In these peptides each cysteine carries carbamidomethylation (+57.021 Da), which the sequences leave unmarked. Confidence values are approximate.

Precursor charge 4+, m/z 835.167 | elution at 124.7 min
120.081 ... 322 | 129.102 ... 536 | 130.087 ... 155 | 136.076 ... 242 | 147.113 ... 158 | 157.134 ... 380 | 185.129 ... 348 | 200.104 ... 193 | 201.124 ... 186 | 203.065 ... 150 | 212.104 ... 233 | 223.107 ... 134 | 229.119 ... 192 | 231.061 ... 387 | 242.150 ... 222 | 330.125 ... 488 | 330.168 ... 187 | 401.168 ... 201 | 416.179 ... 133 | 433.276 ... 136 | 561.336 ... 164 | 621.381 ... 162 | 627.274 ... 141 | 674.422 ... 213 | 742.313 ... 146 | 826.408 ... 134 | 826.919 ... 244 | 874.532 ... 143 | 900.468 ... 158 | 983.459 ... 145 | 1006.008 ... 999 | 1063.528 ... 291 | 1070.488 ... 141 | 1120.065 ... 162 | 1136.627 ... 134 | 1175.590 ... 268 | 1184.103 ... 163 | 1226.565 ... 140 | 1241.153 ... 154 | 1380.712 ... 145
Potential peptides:
1. DDVAQTDLLQIDPNFGSKEDFDSLLQSAKK [very strong]
Modified residues: none
Elemental formula: C145H229N37O53
Calculated monoisotopic mass: 3336.6361 Da
Explained intensity: 75%
Cleavages seen: 16 of 29
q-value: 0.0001
Measured neutral mass: 3336.639 Da
Stretches of unproven order: Q5-L9, P13-N14, G16-K18, E19-D20, F21-D22, S23-L24, S27-K29
Fragment assignments: 120.081 immonium F; 129.102 y1-H2O; 130.087 y1-NH3; 147.113 y1; 200.104 internal-AQ; 201.124 internal-SL; 203.065 a2; 212.104 internal-PN; 229.119 internal-DL; 231.061 b2; 242.150 internal-LQ; 330.125 b3; 330.168 internal-TDL; 401.168 b4; 416.179 internal-AQTD; 433.276 y4; 561.336 y5; 674.422 y6; 826.919 y15^2+; 874.532 y8; 900.468 y16^2+; 1006.008 y18^2+; 1063.528 y19^2+; 1120.065 y20^2+; 1136.627 y10; 1175.590 y21-NH3^2+; 1184.103 y21^2+; 1380.712 y12

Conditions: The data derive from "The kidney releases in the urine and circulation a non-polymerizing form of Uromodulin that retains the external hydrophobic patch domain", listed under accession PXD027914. Species sampled: Homo sapiens. Sample conditions: material: urine; method: Orbitrap Exploris 480, FAIMS 3 compensation voltages, 180 min gradient. Protein cleavage by trypsin. Fragmented using HCD.